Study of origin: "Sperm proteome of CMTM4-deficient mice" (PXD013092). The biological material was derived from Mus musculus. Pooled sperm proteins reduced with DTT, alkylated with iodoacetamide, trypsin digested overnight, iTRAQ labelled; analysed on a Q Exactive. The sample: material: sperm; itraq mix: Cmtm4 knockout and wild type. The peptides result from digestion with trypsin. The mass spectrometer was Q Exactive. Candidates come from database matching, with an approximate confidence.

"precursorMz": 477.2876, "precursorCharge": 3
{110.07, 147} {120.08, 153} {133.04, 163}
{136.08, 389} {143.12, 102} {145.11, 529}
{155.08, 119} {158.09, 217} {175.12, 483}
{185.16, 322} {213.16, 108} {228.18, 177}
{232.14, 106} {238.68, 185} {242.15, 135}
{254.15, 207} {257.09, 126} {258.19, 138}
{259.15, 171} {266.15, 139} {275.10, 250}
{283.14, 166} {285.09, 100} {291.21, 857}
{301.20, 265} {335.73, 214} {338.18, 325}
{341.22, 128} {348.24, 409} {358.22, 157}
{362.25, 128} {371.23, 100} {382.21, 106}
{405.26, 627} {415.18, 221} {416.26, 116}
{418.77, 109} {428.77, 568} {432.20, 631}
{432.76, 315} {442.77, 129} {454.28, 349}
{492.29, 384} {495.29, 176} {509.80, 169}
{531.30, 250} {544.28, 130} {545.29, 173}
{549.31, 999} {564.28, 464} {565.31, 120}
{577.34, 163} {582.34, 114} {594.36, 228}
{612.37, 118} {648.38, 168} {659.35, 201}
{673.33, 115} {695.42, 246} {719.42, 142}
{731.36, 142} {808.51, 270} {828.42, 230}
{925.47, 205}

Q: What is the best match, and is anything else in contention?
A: VLQATVVAVGSGGK[+144.1021]
Posterior probability: 99%

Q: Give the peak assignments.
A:
tag ion: 145.11
a2: 185.16
b2: 213.16
y5-H2O++: 266.15
y1: 291.21
b3: 341.22
y2: 348.24
internal ATVV: 371.23
y3: 405.26
y4: 492.29
b5-H2O: 495.29
y10++: 509.80
y5-H2O: 531.30
y5: 549.31
b6-H2O: 594.36
b6: 612.37
y6: 648.38
y7: 719.42

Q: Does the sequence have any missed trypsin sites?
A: No site was missed.

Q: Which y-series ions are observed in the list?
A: y1, y2, y3, y4, y5, y6, y7 and y10.